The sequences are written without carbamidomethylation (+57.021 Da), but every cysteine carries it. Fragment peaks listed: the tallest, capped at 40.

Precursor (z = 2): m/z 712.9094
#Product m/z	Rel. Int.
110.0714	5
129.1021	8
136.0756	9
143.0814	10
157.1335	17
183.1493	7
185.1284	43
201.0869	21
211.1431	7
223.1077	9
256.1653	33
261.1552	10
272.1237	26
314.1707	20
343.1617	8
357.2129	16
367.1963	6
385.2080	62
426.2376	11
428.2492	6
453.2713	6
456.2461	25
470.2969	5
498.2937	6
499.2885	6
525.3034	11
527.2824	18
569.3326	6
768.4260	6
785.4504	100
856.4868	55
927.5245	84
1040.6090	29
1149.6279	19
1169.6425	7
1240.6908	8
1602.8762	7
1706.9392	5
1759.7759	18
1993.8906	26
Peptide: IAAEIAAPLSQVNK (99%)
Mods: none; Elemental formula: C63H109N17O20; Precursor mass error: +0.5 ppm; Bond coverage: 7 of 13; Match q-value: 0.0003; Taxon: Nematostella vectensis; Residues the ladder does not order: I1-A2, P8-V12, N13-K14
Interpreted peaks: 261.1552 y2; 785.4504 y7; 856.4868 y8; 927.5245 y9; 1040.6090 y10; 1169.6425 y11; 1240.6908 y12; 185.1284 b2; 256.1653 b3; 385.2080 b4; 498.2937 b5; 569.3326 b6; 129.1021 y1-H2O; 768.4260 y7-NH3; 367.1963 b4-H2O; 157.1335 a2; 357.2129 a4; 470.2969 a5; 143.0814 int AA; 183.1493 int PL-CO; 201.0869 int AE; 211.1431 int PL; 272.1237 int AAE; 314.1707 int AEI; 426.2376 int PLSQ; 428.2492 int LSQV; 525.3034 int PLSQV

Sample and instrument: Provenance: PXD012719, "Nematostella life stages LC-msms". Sampled organism(s): Nematostella vectensis. Digested with trypsin. What were the spectra measured on? Q Exactive. Fragments with a clear isotope pattern were recalculated as singly charged ions.